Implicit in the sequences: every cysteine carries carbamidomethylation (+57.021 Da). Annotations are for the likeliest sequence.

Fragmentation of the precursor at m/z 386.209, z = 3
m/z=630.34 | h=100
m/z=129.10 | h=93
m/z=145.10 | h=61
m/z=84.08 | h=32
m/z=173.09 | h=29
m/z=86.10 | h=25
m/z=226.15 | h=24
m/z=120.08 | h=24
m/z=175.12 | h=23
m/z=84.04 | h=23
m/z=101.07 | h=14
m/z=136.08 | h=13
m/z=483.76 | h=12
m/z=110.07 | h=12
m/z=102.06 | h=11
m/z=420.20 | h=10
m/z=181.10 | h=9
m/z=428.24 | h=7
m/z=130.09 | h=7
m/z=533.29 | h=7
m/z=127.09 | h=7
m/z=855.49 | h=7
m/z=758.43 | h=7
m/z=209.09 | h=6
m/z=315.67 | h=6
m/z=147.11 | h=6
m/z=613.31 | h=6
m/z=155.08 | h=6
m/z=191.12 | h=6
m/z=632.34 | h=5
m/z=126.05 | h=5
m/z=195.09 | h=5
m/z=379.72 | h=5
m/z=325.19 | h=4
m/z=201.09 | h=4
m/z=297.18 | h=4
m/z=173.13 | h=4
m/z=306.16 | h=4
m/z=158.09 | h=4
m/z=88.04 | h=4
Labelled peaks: 175.12 = y1 +R, 306.16 = y2 +M, 420.20 = y3 +N, 533.29 = y4 +L, 630.34 = y5 +P, 315.67 = y5++, 758.43 = y6 +K, 379.72 = y6++, 855.49 = y7 +P, 428.24 = y7++, 173.09 = b2 +TA, 158.09 = y1-NH3, 613.31 = y5-NH3, 483.76 = y8-H2O++, 155.08 = b2-H2O, 145.10 = a2, 201.09 = internal-AE, 226.15 = internal-PK, 325.19 = internal-PLN, 84.04 = immonium E-H2O, 84.08 = immonium K-NH3, 86.10 = immonium L/I, 102.06 = immonium E
Top candidate: TAEPKPLNMR (prob. 99%)
Mods: none
Molecular formula: C49H85N15O15S
Monoisotopic mass: 1155.6070 Da
Explained intensity: 65%
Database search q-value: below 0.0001
Protein: Cytochrome P450 (DPMN_035140, A0A9D4M6Z3)
Position in protein: 122-131
Organism: Dreissena polymorpha
Order not fixed by the main ion series: T1-A2

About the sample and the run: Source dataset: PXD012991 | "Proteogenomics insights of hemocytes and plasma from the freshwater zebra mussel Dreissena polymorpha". Biological source: Dreissena polymorpha. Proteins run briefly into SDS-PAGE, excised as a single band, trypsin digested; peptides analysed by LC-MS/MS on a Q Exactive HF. The digestion used trypsin.